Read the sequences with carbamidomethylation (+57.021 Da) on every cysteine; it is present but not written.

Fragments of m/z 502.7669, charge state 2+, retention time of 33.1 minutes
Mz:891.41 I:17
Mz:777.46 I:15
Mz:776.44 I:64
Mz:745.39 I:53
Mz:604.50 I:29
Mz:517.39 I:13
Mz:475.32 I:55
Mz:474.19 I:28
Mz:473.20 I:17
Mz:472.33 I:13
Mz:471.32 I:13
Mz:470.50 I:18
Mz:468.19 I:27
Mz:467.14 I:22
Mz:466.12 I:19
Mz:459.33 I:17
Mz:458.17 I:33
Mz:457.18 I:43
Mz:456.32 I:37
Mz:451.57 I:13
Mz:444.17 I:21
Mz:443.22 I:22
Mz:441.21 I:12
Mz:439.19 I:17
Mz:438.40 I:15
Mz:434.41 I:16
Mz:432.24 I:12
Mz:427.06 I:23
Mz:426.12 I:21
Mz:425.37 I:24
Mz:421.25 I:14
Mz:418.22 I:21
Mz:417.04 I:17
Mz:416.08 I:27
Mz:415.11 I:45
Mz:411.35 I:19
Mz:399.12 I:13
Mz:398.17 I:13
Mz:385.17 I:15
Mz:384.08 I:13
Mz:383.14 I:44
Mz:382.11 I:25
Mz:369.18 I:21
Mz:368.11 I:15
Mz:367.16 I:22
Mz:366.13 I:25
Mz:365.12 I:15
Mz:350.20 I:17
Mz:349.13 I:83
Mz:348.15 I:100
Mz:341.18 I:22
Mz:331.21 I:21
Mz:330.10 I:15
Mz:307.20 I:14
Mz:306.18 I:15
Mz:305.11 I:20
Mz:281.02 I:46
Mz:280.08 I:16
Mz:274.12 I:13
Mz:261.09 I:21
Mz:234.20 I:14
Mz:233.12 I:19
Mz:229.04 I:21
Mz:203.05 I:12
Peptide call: LDGDSVLASK
Probability: 0.90
Mods: none
Formula: C42H73N11O17
Precursor error: +0.7 ppm
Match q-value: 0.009
Protein: CCT-theta (TCDM_05987, V5BD32)
Position in protein: 202-211
Protein's organism: Trypanosoma cruzi
Peaks accounted for:
Mz:891.41 I:17 annotation:y9
Mz:777.46 I:15 annotation:y8 isotope
Mz:776.44 I:64 annotation:y8
Mz:745.39 I:53 annotation:?
Mz:604.50 I:29 annotation:y6
Mz:517.39 I:13 annotation:y5
Mz:475.32 I:55 annotation:?
Mz:474.19 I:28 annotation:?
Mz:473.20 I:17 annotation:?
Mz:472.33 I:13 annotation:?
Mz:471.32 I:13 annotation:?
Mz:470.50 I:18 annotation:?
Mz:468.19 I:27 annotation:?
Mz:467.14 I:22 annotation:?
Mz:466.12 I:19 annotation:?
Mz:459.33 I:17 annotation:?
Mz:458.17 I:33 annotation:?
Mz:457.18 I:43 annotation:?
Mz:456.32 I:37 annotation:?
Mz:451.57 I:13 annotation:?
Mz:444.17 I:21 annotation:?
Mz:443.22 I:22 annotation:?
Mz:441.21 I:12 annotation:?
Mz:439.19 I:17 annotation:?
Mz:438.40 I:15 annotation:?
Mz:434.41 I:16 annotation:?
Mz:432.24 I:12 annotation:?
Mz:427.06 I:23 annotation:?
Mz:426.12 I:21 annotation:?
Mz:425.37 I:24 annotation:?
Mz:421.25 I:14 annotation:?
Mz:418.22 I:21 annotation:y4
Mz:417.04 I:17 annotation:?
Mz:416.08 I:27 annotation:?
Mz:415.11 I:45 annotation:?
Mz:411.35 I:19 annotation:?
Mz:399.12 I:13 annotation:?
Mz:398.17 I:13 annotation:?
Mz:385.17 I:15 annotation:?
Mz:384.08 I:13 annotation:b4-H2O isotope
Mz:383.14 I:44 annotation:b4-H2O
Mz:382.11 I:25 annotation:?
Mz:369.18 I:21 annotation:?
Mz:368.11 I:15 annotation:?
Mz:367.16 I:22 annotation:?
Mz:366.13 I:25 annotation:?
Mz:365.12 I:15 annotation:?
Mz:350.20 I:17 annotation:?
Mz:349.13 I:83 annotation:?
Mz:348.15 I:100 annotation:?
Mz:341.18 I:22 annotation:?
Mz:331.21 I:21 annotation:?
Mz:330.10 I:15 annotation:?
Mz:307.20 I:14 annotation:?
Mz:306.18 I:15 annotation:?
Mz:305.11 I:20 annotation:y3
Mz:281.02 I:46 annotation:?
Mz:280.08 I:16 annotation:?
Mz:274.12 I:13 annotation:?
Mz:261.09 I:21 annotation:?
Mz:234.20 I:14 annotation:?
Mz:233.12 I:19 annotation:?
Mz:229.04 I:21 annotation:b2
Mz:203.05 I:12 annotation:?

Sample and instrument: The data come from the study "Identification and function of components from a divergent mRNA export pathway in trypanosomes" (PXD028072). Source organism: Trypanosoma cruzi Dm28c. The sample: strain: Dm28c; genotype: wild type. Enzyme used for proteolysis: trypsin. The instrument in this experiment was LTQ Orbitrap XL ETD. Fragment masses are of low resolution, good to about 0.5 m/z.